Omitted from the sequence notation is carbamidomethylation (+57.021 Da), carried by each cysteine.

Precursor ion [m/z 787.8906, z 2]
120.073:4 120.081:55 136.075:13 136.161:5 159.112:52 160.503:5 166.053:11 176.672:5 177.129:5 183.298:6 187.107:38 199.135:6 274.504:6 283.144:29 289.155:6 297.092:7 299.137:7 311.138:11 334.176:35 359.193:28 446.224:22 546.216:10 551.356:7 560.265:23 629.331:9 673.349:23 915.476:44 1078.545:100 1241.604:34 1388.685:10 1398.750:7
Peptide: SVFYYEILNSPDK (99%)
Elemental formula: C74H107N15O23 | Error: +0.1 ppm | Matched intensity: 83% | Backbone bonds with an ion: 8 of 12 | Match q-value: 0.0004 | Precursor neutral mass: 1573.767 Da | Residues the ladder does not order: S1-V2, E6-I7, P11-K13
Interpreted peaks: 120.081: immonium F, 136.075: immonium Y, 159.112: a2, 187.107: b2, 283.144: FY-CO internal, 299.137: NSP internal, 311.138: FY internal, 334.176: b3, 359.193: y3, 446.224: y4, 560.265: y5, 673.349: y6, 915.476: y8, 1078.545: y9, 1241.604: y10

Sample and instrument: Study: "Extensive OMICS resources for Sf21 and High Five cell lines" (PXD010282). The study covers Spodoptera frugiperda and Trichoplusia ni. Recorded for this sample: strain: High Five; material: cells; extract: tryptic peptides, high pH reversed-phase prefractionated; method: MaxQuant Andromeda peak list, HCD FTMS. Digestion of the proteins employed trypsin. Peaks come from MaxQuant's processed lists, in which most multiply charged fragments are given as 1+.